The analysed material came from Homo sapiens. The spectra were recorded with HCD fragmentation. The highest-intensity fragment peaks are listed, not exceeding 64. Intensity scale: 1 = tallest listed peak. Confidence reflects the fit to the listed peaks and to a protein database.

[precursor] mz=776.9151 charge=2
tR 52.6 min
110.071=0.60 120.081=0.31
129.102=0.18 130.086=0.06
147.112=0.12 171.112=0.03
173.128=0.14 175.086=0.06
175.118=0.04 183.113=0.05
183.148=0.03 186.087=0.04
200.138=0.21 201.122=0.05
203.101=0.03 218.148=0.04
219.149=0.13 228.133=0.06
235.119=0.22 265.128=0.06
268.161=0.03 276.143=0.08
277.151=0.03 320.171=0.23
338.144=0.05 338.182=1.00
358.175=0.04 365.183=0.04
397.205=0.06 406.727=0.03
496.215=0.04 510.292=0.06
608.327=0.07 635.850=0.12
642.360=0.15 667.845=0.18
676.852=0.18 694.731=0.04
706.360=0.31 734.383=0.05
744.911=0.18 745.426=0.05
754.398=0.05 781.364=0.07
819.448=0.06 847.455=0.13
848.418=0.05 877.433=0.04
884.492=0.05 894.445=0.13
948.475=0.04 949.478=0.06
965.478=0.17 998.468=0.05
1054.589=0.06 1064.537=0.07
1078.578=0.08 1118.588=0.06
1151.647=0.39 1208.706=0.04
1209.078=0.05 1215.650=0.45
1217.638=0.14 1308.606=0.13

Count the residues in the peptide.
Peptide length = 14 residues.

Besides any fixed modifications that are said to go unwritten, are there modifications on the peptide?
Yes. On the peptide: oxidation on M12.

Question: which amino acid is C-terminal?
Lysine, written K.

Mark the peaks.
y1+: 147.112
y2+: 218.148
y3+: 365.183
y4+: 496.215
y6+: 706.360
y7+: 819.448
y8+: 948.475
y10+: 1118.588
y11+: 1215.650
y11++: 608.327
y12++: 676.852
b2+: 201.122
b3+: 338.182
b7+: 734.383
b8+: 847.455
y1-H2O+: 129.102
y1-NH3+: 130.086
y2-H2O+: 200.138
y6-CH4SO+: 642.360
y8-CH4SO+: 884.492
y10-CH4SO+: 1054.589
y11-CH4SO+: 1151.647
y12-H2O++: 667.845
b2-H2O+: 183.113
b3-H2O+: 320.171
a2+: 173.128
parent-CH4SO++: 744.911
GL internal: 171.112
HP internal: 235.119
PGLE internal: 397.205
PGLEL internal: 510.292
Imm-H: 110.071

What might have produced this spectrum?
TVHPGLELPLMM(ox)AK
Posterior probability: 0.90
Not ruled out: TVHPGLELPLM(ox)MAK, 0.10
Same sequence; the site is what is uncertain.

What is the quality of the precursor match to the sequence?
The theoretical value, m/z 776.9149, yields a relative error of +0.2 ppm.

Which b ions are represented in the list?
b2, b3, b7 and b8.